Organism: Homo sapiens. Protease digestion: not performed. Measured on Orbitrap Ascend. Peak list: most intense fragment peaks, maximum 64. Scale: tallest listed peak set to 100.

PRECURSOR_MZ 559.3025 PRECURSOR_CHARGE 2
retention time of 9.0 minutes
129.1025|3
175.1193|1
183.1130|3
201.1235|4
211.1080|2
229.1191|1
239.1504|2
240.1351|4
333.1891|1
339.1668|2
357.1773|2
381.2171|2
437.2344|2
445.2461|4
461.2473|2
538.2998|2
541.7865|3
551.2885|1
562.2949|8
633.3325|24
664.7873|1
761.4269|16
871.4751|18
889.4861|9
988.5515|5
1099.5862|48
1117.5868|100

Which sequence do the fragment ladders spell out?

For precursor m/z 559.3025 and charge 2+: neutral mass 1116.590 Da.

y ladder from the C-terminus, baseline water + proton = 19.018:
y1 175.1193: +156.1015 = R
y3 333.1891: +158.0698 = a gap, perhaps A + S, or G + T
y4 461.2473: +128.0582 = Q
y5 562.2949: +101.0476 = T
y6 633.3325: +71.0376 = A
y7 761.4269: +128.0944 = K
y8 889.4861: +128.0592 = Q
y9 988.5515: +99.0654 = V
Intact peptide (MH+) less the final y ion: 129.05 = E

b ions read from the N-terminal end; the starting point is a proton (1.007):
b2 229.1191: +228.1118 = a gap, perhaps D + L/I, or E + V, or M + P
b3 357.1773: +128.0582 = Q

So far the sequence reads EVQKATQ<gap 158.0698>R, with masses in place of the unread parts.

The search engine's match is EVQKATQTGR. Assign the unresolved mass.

158.0698 = TG (calculated 158.069)
Calculated mass 1116.589 Da; observed 1116.590 Da.

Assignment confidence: confident
Assignments: y1 (175.1193), a2 (201.1235), b2-H2O (211.1080), b2 (229.1191), y3 (333.1891), b3-H2O (339.1668), b3 (357.1773), y7++ (381.2171), y8++ (445.2461), y4 (461.2473), b5-H2O (538.2998), y5 (562.2949), y6 (633.3325), y7 (761.4269), y8-H2O (871.4751), y8 (889.4861), y9 (988.5515)